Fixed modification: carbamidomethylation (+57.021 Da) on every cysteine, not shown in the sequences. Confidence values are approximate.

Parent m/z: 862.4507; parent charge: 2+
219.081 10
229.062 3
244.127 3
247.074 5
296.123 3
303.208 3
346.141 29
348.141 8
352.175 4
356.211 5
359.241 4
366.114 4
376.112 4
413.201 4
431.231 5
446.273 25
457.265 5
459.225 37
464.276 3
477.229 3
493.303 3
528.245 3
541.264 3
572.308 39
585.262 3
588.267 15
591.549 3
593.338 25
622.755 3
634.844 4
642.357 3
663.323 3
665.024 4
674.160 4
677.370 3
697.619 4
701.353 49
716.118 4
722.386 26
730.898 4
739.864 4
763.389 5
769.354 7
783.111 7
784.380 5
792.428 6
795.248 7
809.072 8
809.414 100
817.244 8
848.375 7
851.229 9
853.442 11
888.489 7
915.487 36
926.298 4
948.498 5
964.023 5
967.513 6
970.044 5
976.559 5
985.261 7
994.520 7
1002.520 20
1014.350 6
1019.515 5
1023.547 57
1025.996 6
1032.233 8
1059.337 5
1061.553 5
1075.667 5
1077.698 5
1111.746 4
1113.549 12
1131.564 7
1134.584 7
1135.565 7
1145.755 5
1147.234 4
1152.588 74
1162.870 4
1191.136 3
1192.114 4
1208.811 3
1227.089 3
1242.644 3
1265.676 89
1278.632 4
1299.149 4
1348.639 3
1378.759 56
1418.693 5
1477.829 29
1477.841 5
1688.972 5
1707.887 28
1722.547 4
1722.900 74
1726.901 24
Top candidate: DMVILEK[hydroxyisobutyryl]SEFSALR (probable, 90%)
Chemical formula: C76H126N18O25S
Mass error: +0.4 ppm
Share of listed intensity explained: 63%
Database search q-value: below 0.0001
Protein: Mitochondrial calcium uniporter regulator 1 (Mcur1, Q9CXD6)
Residues: 211-224
Protein's organism: Mus musculus
Peak identities: {"219.08": "a_2+", "229.06": "b_2-H2O+", "247.07": "b_2+", "346.14": "b_3+", "359.24": "y_3+", "431.23": "a_4+", "446.27": "y_4+", "457.27": "int. LEK[hydroxyisobutyryl]", "459.23": "b_4+", "572.31": "b_5+", "593.34": "y_5+", "701.35": "b_6+", "722.39": "y_6+", "730.90": "y_12-NH3++", "809.41": "y_7+", "853.44": "prec-H2O++", "915.49": "b_7+", "1002.52": "b_8+", "1023.55": "y_8+", "1113.55": "b_9-H2O+", "1131.56": "b_9+", "1134.58": "y_9-H2O+", "1135.57": "y_9-NH3+", "1152.59": "y_9+", "1265.68": "y_10+", "1278.63": "b_10+", "1348.64": "b_11-NH3+", "1378.76": "y_11+", "1418.69": "b_12-H2O+", "1477.83": "y_12+"}

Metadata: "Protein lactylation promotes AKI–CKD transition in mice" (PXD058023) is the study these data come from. The sample was obtained from Mus musculus. Experimental condition: material: kidney. The protease here was trypsin. These spectra were measured on timsTOF Pro. Fragments with a clear isotope pattern were recalculated as singly charged ions.